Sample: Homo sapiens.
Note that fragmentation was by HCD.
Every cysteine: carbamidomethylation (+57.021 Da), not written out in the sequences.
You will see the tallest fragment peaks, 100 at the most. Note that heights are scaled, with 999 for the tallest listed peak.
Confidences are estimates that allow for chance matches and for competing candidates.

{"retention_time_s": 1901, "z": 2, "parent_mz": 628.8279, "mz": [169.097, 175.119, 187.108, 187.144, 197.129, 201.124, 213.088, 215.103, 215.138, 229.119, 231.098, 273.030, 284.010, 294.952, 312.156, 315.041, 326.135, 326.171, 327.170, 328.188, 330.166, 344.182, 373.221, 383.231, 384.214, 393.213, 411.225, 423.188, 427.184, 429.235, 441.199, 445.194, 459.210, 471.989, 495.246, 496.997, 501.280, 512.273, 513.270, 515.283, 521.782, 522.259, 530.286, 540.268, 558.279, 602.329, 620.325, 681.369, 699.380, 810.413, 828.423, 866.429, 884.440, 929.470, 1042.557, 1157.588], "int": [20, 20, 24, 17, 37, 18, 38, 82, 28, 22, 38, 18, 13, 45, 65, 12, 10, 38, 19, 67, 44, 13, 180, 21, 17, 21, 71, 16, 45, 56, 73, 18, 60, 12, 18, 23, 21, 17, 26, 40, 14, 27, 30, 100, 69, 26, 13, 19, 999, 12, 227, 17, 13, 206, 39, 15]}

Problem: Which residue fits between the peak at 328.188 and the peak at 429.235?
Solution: Between the peaks lies a gap of 101.047, matching threonine (T), for which the residue mass is 101.048.

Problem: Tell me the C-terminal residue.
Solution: Arginine (R)

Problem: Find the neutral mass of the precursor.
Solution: Taking the proton mass 1.00728 off the m/z and then multiplying by 2 gives 1255.641 Da.

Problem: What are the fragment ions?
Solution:
175.12: y1 +R
373.22: y3 +PT
501.28: y4 +Q
602.33: y5 +T
699.38: y6 +P
828.42: y7 +E
929.47: y8 +T
1042.56: y9 +L
521.78: y9(2+)
1157.59: y10 +D
215.10: b2 +VD
328.19: b3 +L
429.24: b4 +T
558.28: b5 +E
884.44: b8 +PTQ
681.37: y6-18
810.41: y7-18
513.27: y9-17(2+)
411.23: b4-18
540.27: b5-18
866.43: b8-18
187.11: a2
530.29: a5
187.14: internal LT-28
197.13: internal LT-18
201.12: internal DL-28
213.09: internal TE-18
215.14: internal LT
229.12: internal DL
231.10: internal TE
312.16: internal DLT-18
326.17: internal LTE-18
327.17: internal PTQ
330.17: internal DLT
344.18: internal LTE
459.21: internal DLTE

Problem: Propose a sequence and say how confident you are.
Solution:
* VDLTEPTQPTR (99%)